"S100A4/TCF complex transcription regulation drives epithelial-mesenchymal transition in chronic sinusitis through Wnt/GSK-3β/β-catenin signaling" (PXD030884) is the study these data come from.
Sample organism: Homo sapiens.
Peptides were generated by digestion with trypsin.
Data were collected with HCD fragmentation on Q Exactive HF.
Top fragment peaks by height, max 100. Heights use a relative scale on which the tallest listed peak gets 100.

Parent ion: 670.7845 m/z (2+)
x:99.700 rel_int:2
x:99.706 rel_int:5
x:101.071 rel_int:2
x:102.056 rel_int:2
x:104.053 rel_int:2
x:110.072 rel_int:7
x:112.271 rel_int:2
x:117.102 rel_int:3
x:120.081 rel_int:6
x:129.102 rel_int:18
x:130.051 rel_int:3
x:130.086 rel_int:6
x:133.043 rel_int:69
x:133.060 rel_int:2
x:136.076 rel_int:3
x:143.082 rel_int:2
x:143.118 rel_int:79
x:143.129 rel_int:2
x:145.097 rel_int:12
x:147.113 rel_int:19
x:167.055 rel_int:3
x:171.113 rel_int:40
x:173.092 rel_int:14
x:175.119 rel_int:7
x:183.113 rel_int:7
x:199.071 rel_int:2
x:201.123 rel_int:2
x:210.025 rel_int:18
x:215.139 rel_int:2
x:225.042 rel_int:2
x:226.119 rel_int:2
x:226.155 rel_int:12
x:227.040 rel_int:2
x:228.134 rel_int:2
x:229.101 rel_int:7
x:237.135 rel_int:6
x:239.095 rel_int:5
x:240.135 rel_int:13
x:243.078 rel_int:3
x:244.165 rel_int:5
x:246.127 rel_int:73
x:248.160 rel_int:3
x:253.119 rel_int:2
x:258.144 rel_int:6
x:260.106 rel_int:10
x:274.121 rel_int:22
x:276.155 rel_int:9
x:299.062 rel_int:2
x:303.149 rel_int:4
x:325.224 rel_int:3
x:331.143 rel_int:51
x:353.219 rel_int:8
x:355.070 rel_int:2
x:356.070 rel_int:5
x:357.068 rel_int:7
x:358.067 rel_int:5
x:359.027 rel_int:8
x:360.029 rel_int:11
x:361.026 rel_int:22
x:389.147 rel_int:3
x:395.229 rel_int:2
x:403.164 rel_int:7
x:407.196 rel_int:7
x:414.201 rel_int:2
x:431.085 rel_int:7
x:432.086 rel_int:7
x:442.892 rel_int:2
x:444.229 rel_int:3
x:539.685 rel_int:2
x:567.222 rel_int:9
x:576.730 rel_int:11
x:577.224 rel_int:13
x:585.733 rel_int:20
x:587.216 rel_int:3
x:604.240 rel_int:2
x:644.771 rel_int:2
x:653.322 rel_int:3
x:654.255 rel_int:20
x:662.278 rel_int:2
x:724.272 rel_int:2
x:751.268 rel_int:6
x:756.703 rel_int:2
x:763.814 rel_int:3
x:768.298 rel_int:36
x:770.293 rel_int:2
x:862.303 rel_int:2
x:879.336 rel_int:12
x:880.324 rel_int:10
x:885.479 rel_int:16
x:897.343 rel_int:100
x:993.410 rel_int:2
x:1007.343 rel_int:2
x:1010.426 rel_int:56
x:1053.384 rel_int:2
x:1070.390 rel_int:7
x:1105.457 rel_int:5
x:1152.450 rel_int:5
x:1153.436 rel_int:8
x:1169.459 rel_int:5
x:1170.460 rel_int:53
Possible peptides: {"AVC(cam)IENSC(cam)MEK": "secure, 99%"}
Chemical formula: C52H89N15O20S3; Monoisotopic mass: 1339.5570 Da; Precursor mass error: -1.9 ppm; Share of listed intensity explained: 71%; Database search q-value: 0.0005; Neutral mass: 1339.554 Da; Termini: one end was not made by the enzyme; Residues whose order the peaks leave open: A1-V2
Ions assigned: 897.343 (y_7+), 143.118 (a_2+), 246.127 (internal C(cam)I-CO), 133.043 (imm C(cam)), 1010.426 (y_8+), 1170.460 (y_9+), 331.143 (b_3+), 171.113 (b_2+), 768.298 (y_6+), 274.121 (internal C(cam)I), 654.255 (y_5+), 585.733 (y_9++), 147.113 (y_1+), 129.102 (y_1-H2O+), 577.224 (y_9-NH3++), 879.336 (y_7-H2O+), 576.730 (y_9-H2O++), 260.106 (internal VC(cam)), 880.324 (y_7-NH3+), 567.222 (y_4+), 276.155 (y_2+), 1153.436 (y_9-NH3+), 403.164 (internal C(cam)IE), 407.196 (y_3+), 258.144 (y_2-H2O+), 130.086 (y_1-NH3+), 751.268 (y_6-NH3+), 1152.450 (y_9-H2O+), 303.149 (a_3+), 444.229 (b_4+), 993.410 (y_8-NH3+), 662.278 (p-NH3++), 104.053 (imm M), 102.056 (imm E)